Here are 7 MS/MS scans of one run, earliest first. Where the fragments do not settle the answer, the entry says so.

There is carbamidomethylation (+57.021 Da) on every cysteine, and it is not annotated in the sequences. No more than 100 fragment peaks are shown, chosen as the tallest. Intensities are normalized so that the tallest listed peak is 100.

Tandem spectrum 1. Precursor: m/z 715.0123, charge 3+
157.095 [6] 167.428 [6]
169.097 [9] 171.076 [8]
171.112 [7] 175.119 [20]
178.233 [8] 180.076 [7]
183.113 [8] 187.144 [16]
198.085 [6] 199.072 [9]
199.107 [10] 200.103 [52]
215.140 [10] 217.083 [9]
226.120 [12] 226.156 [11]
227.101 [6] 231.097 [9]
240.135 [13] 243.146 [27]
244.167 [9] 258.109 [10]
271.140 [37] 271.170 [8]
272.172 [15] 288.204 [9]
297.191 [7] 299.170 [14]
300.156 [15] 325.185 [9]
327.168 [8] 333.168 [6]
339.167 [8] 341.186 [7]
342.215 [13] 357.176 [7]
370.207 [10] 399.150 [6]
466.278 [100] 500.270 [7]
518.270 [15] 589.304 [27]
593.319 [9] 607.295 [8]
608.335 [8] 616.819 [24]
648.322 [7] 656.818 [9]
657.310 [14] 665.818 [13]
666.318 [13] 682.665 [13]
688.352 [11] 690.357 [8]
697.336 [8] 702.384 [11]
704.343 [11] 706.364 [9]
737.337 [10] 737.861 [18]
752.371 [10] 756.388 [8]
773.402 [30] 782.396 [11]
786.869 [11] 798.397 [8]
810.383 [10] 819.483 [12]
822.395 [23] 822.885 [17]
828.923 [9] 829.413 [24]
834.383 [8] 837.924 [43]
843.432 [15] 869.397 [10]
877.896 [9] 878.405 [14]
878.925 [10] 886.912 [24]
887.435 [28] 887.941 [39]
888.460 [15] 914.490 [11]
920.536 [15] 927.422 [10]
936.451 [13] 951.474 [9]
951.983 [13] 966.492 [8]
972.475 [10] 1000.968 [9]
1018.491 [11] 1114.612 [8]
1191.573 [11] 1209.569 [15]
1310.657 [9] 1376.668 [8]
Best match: AAGAVEAVCTGHTGKVS[+79.9663]PPPR via the M+1 peak, probability 98%
Formula: C87H145N28O31PS
Intensity explained: 43%
Bonds covered: 9 of 20
Measured neutral mass: 2142.015 Da (M+1 peak)
Stretches of unproven order: A1-G3, C9-S17
Labelled peaks:
175.119 → y1
272.172 → y2
466.278 → y4
737.337 → y13²⁺
786.869 → y14²⁺
822.395 → y15²⁺
886.912 → y16²⁺
936.451 → y17²⁺
200.103 → b3
271.140 → b4
370.207 → b5
819.483 → y8-H3PO4
920.536 → y9-H3PO4
1114.612 → y11-H3PO4
608.335 → y12-H3PO4²⁺
648.322 → y12-H2O²⁺
688.352 → y13-H3PO4²⁺
773.402 → y15-H3PO4²⁺
837.924 → y16-H3PO4²⁺
877.896 → y16-H2O²⁺
951.474 → y19-H3PO4²⁺
697.336 → b15-NH3²⁺
878.405 → b18-H2O²⁺
927.422 → b19-NH3²⁺
243.146 → a4
342.215 → a5
299.170 → internal AGAV
300.156 → internal AVE
357.176 → internal GAVE
951.983 → y19-H3PO4²⁺ M+1

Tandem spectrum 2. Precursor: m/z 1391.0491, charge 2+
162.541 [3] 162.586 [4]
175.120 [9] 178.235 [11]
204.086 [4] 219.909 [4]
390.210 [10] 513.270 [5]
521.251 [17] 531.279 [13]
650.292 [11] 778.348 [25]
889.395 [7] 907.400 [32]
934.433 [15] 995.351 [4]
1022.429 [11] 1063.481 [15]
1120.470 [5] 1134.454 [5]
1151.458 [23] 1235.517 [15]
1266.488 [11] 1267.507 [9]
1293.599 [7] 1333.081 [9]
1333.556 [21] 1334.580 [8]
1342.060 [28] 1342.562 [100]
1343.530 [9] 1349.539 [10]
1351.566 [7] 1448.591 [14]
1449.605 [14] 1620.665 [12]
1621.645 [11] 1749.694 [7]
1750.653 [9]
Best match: KLSSNCSGVEGDVT[+79.9663]DEDEGAEMSQR via the M+1 peak, probability 90%; else KLS[+79.9663]SN[+0.9840]CSGVEGDVTDEDEGAEMSQR, probability 5%
Formula: C104H171N32O51PS2
Intensity explained: 42%
Bonds covered: 9 of 24
Measured neutral mass: 2780.084 Da (M+1 peak)
Stretches of unproven order: K1-T14, G19-A20, S23-Q24
Labelled peaks under the best match:
175.120 → y1
390.210 → y3
521.251 → y4
650.292 → y5
778.348 → y7
907.400 → y8
1022.429 → y9
1151.458 → y10
1266.488 → y11
889.395 → y8-H2O
1134.454 → y10-NH3
1349.539 → y12-H3PO4
1448.591 → y13-H3PO4
1620.665 → y15-H3PO4
1749.694 → y16-H3PO4
513.270 → b5-NH3
1449.605 → y13-H3PO4 M+1

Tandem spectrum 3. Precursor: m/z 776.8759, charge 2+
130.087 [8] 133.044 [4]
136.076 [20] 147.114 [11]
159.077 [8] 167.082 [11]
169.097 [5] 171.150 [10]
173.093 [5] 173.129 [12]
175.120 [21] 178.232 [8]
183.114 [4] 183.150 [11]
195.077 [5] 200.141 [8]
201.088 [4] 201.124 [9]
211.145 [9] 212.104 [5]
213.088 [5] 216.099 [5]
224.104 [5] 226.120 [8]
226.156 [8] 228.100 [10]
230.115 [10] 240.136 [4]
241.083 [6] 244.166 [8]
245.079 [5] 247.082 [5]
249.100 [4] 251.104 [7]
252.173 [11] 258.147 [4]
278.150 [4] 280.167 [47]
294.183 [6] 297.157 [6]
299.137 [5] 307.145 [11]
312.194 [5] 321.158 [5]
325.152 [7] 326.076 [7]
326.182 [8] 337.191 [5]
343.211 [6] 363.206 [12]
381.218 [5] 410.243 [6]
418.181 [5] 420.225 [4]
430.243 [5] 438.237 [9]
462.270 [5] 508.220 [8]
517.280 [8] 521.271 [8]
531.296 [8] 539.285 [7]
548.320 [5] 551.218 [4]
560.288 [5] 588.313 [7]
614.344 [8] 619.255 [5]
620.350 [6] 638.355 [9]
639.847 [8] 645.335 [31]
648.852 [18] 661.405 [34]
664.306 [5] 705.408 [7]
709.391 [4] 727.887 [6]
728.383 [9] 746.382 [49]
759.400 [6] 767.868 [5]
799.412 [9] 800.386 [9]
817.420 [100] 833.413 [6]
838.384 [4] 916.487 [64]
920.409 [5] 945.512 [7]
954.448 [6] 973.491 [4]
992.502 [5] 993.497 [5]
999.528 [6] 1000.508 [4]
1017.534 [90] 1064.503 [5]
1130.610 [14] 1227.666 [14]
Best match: TGS[+79.9663]PLTVATGASSPAR, probability 99%
Formula: C61H106N19O26P
Precursor error: +5.0 ppm
Intensity explained: 58%
Bonds covered: 12 of 15
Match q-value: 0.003
Measured neutral mass: 1551.737 Da
Stretches of unproven order: T1-G2, P4-L5, P14-A15
Labelled peaks:
175.120 → y1
343.211 → y3
430.243 → y4
517.280 → y5
588.313 → y6
645.335 → y7
746.382 → y8
817.420 → y9
916.487 → y10
1017.534 → y11
1227.666 → y13
614.344 → y13²⁺
159.077 → b2
326.076 → b3
326.182 → y3-NH3
799.412 → y9-H2O
800.386 → y9-NH3
999.528 → y11-H2O
1000.508 → y11-NH3
648.852 → y14-H3PO4²⁺
228.100 → b3-H3PO4
325.152 → b4-H3PO4
438.237 → b5-H3PO4
539.285 → b6-H3PO4
619.255 → b6-H2O
638.355 → b7-H3PO4
709.391 → b8-H3PO4
727.887 → parent-H3PO4²⁺
767.868 → parent-H2O²⁺
169.097 → internal PA
173.093 → internal AT
173.129 → internal TV-CO
183.114 → internal TV-H2O
183.150 → internal PL-CO
201.124 → internal TV
211.145 → internal PL
212.104 → internal ATG-H2O
216.099 → internal GAS
230.115 → internal ATG
294.183 → internal PLT-H2O
312.194 → internal PLT
728.383 → parent-H3PO4²⁺ M+1

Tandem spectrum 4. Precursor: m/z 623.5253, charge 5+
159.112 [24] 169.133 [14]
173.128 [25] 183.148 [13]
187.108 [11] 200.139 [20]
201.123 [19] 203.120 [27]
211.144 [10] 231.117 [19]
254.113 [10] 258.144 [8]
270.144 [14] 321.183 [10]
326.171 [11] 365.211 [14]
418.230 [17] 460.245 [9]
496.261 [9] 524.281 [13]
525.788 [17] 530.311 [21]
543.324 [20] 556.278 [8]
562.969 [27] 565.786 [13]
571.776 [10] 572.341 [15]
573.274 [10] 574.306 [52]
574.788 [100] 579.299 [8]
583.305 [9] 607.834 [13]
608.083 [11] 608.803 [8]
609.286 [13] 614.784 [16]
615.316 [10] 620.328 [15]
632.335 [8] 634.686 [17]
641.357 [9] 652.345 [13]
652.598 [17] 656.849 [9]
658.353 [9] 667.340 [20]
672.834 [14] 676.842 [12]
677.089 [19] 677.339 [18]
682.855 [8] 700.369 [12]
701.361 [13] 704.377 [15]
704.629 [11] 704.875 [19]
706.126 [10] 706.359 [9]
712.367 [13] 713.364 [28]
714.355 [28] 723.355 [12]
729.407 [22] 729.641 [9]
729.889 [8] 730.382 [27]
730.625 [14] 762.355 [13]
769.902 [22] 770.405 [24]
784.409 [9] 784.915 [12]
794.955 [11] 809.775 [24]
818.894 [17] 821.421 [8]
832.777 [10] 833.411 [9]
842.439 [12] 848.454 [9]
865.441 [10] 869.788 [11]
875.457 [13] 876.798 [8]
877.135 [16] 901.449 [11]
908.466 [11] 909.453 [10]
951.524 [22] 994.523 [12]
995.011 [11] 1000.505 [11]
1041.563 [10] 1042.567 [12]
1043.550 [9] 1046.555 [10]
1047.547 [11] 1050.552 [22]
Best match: VTSVSNPTIKPHSVPSHT[+79.9663]LPSHPLTPSSK via the M+1 peak, probability 45%; else VTSVSNPTIKPHSVPS[+79.9663]HTLPSHPLTPSSK via the M+1 peak, probability 35%
Same sequence; the site is what is uncertain.
Measured neutral mass: 3112.590 Da (M+1 peak)
Labelled peaks under the best match:
321.183 → y3
418.230 → y4
729.407 → y7
365.211 → y7²⁺
1050.552 → y10
525.788 → y10²⁺
672.834 → y12²⁺
833.411 → y15²⁺
842.439 → y23³⁺
909.453 → y25³⁺
201.123 → b2
865.441 → b24³⁺
848.454 → y8-H2O
784.409 → y15-H3PO4²⁺
994.523 → y19-H3PO4²⁺
270.144 → b3-H2O
667.340 → b7-H2O
173.128 → a2
784.915 → y15-H3PO4²⁺ M+1

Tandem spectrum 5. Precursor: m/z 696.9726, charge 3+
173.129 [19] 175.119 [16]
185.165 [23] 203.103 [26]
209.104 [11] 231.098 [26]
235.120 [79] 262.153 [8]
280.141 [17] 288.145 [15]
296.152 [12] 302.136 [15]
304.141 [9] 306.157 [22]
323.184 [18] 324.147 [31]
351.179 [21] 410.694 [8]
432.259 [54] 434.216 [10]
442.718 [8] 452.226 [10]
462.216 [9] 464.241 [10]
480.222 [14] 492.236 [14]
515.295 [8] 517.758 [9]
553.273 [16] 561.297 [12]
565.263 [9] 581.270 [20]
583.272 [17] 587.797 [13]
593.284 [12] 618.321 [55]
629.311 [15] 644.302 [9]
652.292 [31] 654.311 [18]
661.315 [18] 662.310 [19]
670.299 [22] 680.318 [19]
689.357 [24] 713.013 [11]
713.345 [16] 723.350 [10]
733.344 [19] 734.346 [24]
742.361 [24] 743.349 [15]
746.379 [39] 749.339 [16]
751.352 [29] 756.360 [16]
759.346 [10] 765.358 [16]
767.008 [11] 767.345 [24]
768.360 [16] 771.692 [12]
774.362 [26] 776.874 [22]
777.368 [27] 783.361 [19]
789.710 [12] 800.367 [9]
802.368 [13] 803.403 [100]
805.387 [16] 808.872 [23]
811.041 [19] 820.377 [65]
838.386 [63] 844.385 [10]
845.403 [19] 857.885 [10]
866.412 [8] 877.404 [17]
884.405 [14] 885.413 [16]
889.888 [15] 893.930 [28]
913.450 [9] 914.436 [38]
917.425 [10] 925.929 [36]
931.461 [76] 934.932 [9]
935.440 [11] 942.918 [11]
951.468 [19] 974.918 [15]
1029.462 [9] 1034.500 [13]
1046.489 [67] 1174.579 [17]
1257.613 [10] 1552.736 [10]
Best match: RM[+15.9949]AMGVSALTHSPSSSSIS[+79.9663]S, probability 35%; else RM[+15.9949]AMGVSALTHSPSSSS[+79.9663]ISS, probability 25%; else RMAM[+15.9949]GVSALTHSPSSSS[+79.9663]ISS, probability 25%
Same sequence; the site is what is uncertain.
Measured neutral mass: 2087.896 Da
Labelled peaks under the best match:
857.885 → y17²⁺
304.141 → b2
662.310 → b6
749.339 → b7
820.377 → b8
410.694 → b8²⁺
1034.500 → b10
517.758 → b10²⁺
765.358 → b15²⁺
808.872 → b16²⁺
462.216 → y5-H3PO4
733.344 → y8-H3PO4
743.349 → y16-H3PO4²⁺
844.385 → y18-H3PO4²⁺
644.302 → b6-H2O
802.368 → b8-H2O
713.345 → b14-NH3²⁺
756.360 → b15-H2O²⁺
1552.736 → b16-CH4SO
800.367 → b16-NH3²⁺

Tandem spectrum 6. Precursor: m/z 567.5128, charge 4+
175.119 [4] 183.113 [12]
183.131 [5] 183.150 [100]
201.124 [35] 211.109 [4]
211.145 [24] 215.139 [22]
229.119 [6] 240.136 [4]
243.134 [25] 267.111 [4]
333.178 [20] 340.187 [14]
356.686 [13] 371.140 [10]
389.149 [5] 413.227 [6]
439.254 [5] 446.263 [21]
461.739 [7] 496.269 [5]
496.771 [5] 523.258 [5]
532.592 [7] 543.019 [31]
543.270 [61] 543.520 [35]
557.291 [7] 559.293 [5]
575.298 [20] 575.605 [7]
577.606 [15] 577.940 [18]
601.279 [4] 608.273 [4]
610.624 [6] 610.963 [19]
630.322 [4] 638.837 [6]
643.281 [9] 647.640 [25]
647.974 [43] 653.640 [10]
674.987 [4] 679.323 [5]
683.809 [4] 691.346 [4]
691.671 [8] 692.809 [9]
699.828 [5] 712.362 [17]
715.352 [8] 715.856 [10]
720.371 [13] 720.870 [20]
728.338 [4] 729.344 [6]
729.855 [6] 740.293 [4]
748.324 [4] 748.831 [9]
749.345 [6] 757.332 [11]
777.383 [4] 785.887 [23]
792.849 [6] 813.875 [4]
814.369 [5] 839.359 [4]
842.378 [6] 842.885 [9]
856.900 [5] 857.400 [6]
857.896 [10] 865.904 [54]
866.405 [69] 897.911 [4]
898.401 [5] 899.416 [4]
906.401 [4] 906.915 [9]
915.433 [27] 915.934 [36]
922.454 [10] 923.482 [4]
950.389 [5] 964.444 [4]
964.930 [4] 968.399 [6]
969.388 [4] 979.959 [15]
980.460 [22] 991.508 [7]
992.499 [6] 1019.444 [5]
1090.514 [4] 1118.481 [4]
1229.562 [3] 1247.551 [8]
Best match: PIEVCMYREPS[+79.9663]LHEIGEK, probability 95%
Formula: C95H152N25O33PS2
Precursor error: +2.5 ppm
Intensity explained: 58%
Bonds covered: 8 of 17
Measured neutral mass: 2266.022 Da
Stretches of unproven order: P1-I2, C5-S11, G16-K18
Labelled peaks:
333.178 → y3
446.263 → y4
575.298 → y5
712.362 → y6
356.686 → y6²⁺
413.227 → y7²⁺
964.444 → y15²⁺
643.281 → y15³⁺
211.145 → b2
340.187 → b3
439.254 → b4
557.291 → y5-H2O
991.508 → y9-H3PO4
496.269 → y9-H3PO4²⁺
638.837 → y11-H3PO4²⁺
679.323 → y11-NH3²⁺
720.371 → y12-H3PO4²⁺
785.887 → y13-H3PO4²⁺
865.904 → y14-H3PO4²⁺
915.433 → y15-H3PO4²⁺
979.959 → y16-H3PO4²⁺
729.344 → b12-H3PO4²⁺
183.150 → a2
543.019 → parent-H3PO4⁴⁺
371.140 → internal EVC-H2O
389.149 → internal EVC
757.332 → internal PS[+79.9663]LHEI
496.771 → y9-H3PO4²⁺ M+1
543.270 → parent-H3PO4⁴⁺ M+1
543.520 → parent-H3PO4⁴⁺ M+2
720.870 → y12-H3PO4²⁺ M+1
866.405 → y14-H3PO4²⁺ M+1
915.934 → y15-H3PO4²⁺ M+1
980.460 → y16-H3PO4²⁺ M+1

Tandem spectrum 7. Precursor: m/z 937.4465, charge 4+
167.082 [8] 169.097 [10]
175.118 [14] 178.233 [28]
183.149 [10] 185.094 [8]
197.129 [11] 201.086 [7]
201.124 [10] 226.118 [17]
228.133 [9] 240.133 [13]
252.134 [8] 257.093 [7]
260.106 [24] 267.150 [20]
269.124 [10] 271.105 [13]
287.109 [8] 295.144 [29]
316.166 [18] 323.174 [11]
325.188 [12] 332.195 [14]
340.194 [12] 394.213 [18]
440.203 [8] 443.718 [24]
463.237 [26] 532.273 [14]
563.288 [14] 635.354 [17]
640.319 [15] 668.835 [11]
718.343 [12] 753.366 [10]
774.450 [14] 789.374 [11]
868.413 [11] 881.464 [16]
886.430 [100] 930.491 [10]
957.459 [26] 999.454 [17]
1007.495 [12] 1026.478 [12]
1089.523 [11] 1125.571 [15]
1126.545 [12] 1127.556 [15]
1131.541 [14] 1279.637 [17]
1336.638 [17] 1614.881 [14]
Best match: FFVSVPGNVLATLNGSVLDS[+79.9663]PSEGPGPAAPAADAEGQK, probability 50%; else FFVSVPGNVLATLNGS[+79.9663]VLDSPSEGPGPAAPAADAEGQK, probability 15%; else FFVSVPGNVLAT[+79.9663]LNGSVLDSPSEGPGPAAPAADAEGQK, probability 10%; else FFVSVPGNVLATLNGSVLDSPS[+79.9663]EGPGPAAPAADAEGQK, probability 5%
Same sequence; the site is what is uncertain.
Measured neutral mass: 3745.757 Da
Labelled peaks under the best match:
332.195 → y3
532.273 → y5
718.343 → y7
789.374 → y8
886.430 → y9
443.718 → y9²⁺
957.459 → y10
1125.571 → y12
563.288 → y12²⁺
1279.637 → y14
640.319 → y14²⁺
1336.638 → y15
668.835 → y15²⁺
295.144 → b2
394.213 → b3
868.413 → y9-H2O
463.237 → b4-H2O
267.150 → a2
167.082 → internal PS-H2O
169.097 → internal PA
185.094 → internal PS
197.129 → internal VP
201.086 → internal AE
226.118 → internal GPA
228.133 → internal LN
240.133 → internal PAA
252.134 → internal PGP
269.124 → internal PGN
323.174 → internal PGPA

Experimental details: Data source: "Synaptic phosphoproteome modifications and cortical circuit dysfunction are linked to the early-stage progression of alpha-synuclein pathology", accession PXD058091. The sample is from Mus musculus. Sample conditions: strain: C57; material: sensorimotor cortex homogenate; treatment: monomeric alpha-synuclein (control); time: 3 months post-injection; extract: phosphopeptide enrichment (PolyMAC). Peptides were produced with trypsin as the protease. Instrument = Orbitrap Fusion Lumos; fragmentation = HCD.